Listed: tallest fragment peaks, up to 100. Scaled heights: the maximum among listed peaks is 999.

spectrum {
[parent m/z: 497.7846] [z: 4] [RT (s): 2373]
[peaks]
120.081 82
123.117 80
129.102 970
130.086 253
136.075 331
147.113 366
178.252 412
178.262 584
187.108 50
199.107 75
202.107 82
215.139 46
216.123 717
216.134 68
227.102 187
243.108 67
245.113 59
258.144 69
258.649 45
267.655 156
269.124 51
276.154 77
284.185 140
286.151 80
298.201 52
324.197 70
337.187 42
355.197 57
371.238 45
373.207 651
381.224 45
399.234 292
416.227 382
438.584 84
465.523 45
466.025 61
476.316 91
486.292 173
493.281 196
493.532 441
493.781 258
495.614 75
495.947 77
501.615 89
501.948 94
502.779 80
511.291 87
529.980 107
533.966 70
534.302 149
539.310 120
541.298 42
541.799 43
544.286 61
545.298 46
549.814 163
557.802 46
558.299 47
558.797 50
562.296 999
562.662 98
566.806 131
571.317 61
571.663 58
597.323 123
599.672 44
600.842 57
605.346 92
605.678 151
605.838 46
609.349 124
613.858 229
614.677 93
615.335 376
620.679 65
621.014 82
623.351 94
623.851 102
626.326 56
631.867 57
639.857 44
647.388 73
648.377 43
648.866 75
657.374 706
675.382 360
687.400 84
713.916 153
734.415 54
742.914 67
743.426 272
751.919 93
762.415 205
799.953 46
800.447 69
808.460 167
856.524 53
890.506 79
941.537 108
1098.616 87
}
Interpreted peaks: 147.113 [y1+ +K] | 276.154 [y2+ +E] | 373.207 [y3+ +P] | 187.108 [y3++] | 486.292 [y4+ +L] | 615.335 [y5+ +E] | 743.426 [y6+ +K] | 1098.616 [y9+ +NQL] | 549.814 [y9++] | 613.858 [y10++ +K] | 657.374 [y11++ +S] | 438.584 [y11+++] | 713.916 [y12++ +L] | 465.523 [y15++++ +RLY] | 286.151 [b2+ +ER] | 399.234 [b3+ +L] | 562.296 [b4+ +Y] | 675.382 [b5+ +L] | 762.415 [b6+ +S] | 890.506 [b7+ +K] | 502.779 [b8++ +N] | 566.806 [b9++ +Q] | 623.351 [b10++ +L] | 687.400 [b11++ +K] | 751.919 [b12++ +E] | 501.615 [b12+++] | 808.460 [b13++ +L] | 539.310 [b13+++] | 571.663 [b14+++ +P] | 614.677 [b15+++ +E] | 129.102 [y1-H2O+] | 130.086 [y1-NH3+] | 258.144 [y2-H2O+] | 355.197 [y3-H2O+] | 597.323 [y5-H2O+] | 541.298 [y9-NH3++] | 605.346 [y10-NH3++] | 648.866 [y11-NH3++] | 269.124 [b2-NH3+] | 381.224 [b3-H2O+] | 544.286 [b4-H2O+] | 557.802 [b9-H2O++] | 558.299 [b9-NH3++] | 742.914 [b12-H2O++] | 799.953 [b13-NH3++] | 371.238 [a3+] | 534.302 [a4+] | 647.388 [a5+] | 734.415 [a6+] | 493.281 [p-H2O++++] | 493.532 [p-NH3++++] | 199.107 [int. PE-CO] | 216.134 [int. SK] | 227.102 [int. PE] | 243.108 [int. NQ] | 136.075 [immonium Y] | 493.781 [p-NH3++++ isotope] | 501.948 [b12+++ isotope] | 541.799 [y9-NH3++ isotope] | 558.797 [b9-NH3++ isotope] | 623.851 [b10++ isotope]
ID: ERLYLSKNQLKELPEK
Chance of being right: 99%
Not ruled out: none close
PTMs: none
Formula: C89H150N24O27
Monoisotopic mass: 1987.1102 Da
Matched intensity: 69%
Bond coverage: 15 of 15
Neutral mass: 1987.109 Da
Order taken from the database: none

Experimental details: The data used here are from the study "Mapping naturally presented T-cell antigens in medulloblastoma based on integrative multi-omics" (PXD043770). Taxon: Homo sapiens. Recorded for this sample: material: brain tumor tissue; clinical group: medulloblastoma; extract: HLA class II immunoprecipitation (Tü39 and L243). Peptides analyzed as is, no protease digest. How were the spectra acquired? On Orbitrap Fusion Lumos, using HCD.